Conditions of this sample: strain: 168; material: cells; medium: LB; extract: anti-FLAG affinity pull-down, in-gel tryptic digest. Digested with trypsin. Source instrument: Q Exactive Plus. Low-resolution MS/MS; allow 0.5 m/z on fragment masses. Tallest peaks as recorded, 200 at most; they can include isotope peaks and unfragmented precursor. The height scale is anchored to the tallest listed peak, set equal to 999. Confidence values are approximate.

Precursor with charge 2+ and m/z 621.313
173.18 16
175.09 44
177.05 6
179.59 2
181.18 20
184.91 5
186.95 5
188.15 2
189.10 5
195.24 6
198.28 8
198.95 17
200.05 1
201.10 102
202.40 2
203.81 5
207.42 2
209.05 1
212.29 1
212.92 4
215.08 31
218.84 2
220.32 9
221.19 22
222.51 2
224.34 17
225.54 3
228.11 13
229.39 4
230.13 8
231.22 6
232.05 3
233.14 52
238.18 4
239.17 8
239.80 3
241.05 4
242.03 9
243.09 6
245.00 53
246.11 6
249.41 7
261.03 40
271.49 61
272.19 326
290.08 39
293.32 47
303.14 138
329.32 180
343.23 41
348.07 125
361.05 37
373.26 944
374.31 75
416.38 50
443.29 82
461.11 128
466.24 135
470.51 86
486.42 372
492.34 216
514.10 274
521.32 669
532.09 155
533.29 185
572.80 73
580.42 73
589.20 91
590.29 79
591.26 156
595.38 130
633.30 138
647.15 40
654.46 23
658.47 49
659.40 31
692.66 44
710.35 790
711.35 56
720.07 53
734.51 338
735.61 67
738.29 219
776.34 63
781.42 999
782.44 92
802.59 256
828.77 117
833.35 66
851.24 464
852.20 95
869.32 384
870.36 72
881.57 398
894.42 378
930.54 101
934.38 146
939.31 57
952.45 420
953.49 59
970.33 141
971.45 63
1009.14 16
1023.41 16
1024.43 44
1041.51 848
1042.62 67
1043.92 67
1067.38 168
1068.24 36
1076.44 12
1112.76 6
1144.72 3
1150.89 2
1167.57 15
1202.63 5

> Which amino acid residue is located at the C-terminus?
It is arginine (R).

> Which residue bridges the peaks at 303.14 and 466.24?
A residue mass of 163.06, that of tyrosine (Y), matches the observed gap of 163.10.

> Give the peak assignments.
ion	m/z
y1 +R	175.09
y2 +Q	303.14
y3 +Y	466.24
y4 +E	595.38
y5 +D	710.35
y6 +A	781.42
y7 +L	894.42
y8 +F	1041.51
y8++	521.32
b2 +TV	201.10
b3 +F	348.07
b7	776.34
b8 +Y	939.31
b9 +Q	1067.38
y8-NH3	1024.43
b4-H2O	443.29
y5 13C	711.35
y6 13C	782.44
y8 13C	1042.62
b9 13C	1068.24

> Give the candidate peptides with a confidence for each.
TVFLADEYQR
P(correct): 0.99

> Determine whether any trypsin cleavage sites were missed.
None were missed.

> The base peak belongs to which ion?
The ion at m/z 781.42 is y6, corresponding to the last 6 residues (ADEYQR), charge 1+.

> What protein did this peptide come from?
3'-5' exonuclease DinG (dinG, P54394), residues 606 to 615.